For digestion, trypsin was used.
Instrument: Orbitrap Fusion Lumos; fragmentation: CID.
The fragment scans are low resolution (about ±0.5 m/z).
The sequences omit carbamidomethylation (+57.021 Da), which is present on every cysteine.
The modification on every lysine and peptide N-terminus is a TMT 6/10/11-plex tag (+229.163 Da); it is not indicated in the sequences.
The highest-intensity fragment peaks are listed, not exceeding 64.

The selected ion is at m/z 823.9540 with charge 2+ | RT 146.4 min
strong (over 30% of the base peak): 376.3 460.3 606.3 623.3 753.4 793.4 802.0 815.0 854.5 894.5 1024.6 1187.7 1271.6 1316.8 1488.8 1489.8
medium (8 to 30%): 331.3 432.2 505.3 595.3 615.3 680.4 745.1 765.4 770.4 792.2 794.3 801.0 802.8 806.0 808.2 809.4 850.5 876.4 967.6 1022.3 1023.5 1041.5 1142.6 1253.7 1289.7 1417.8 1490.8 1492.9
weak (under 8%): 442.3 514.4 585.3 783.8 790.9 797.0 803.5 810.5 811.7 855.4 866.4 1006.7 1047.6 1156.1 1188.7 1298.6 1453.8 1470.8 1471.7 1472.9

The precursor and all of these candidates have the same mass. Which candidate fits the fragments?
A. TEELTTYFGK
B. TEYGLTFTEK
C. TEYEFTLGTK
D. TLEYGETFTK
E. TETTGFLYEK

Option B: TEYGLTFTEK. b and y ions that find a matching peak: 7 for A, 18 for B, 8 for C, 7 for D and 9 for E.

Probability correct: 0.99
Assigned peaks: [(331.3, "b1"), (376.3, "y1"), (432.2, "a2"), (442.3, "b2-H2O"), (460.3, "b2"), (505.3, "y2"), (585.3, "y8-H2O^2"), (595.3, "a3"), (606.3, "y3"), (623.3, "b3"), (680.4, "b4"), (753.4, "y4"), (765.4, "a5"), (793.4, "b5"), (794.3, "b5 iso1"), (815.0, "parent-H2O^2"), (854.5, "y5"), (855.4, "y5 iso1"), (866.4, "a6"), (876.4, "b6-H2O"), (894.5, "b6"), (967.6, "y6"), (1023.5, "b7-H2O"), (1024.6, "y7"), (1041.5, "b7"), (1142.6, "b8"), (1187.7, "y8"), (1188.7, "y8 iso1"), (1253.7, "b9-H2O"), (1271.6, "b9"), (1298.6, "y9-H2O"), (1316.8, "y9")]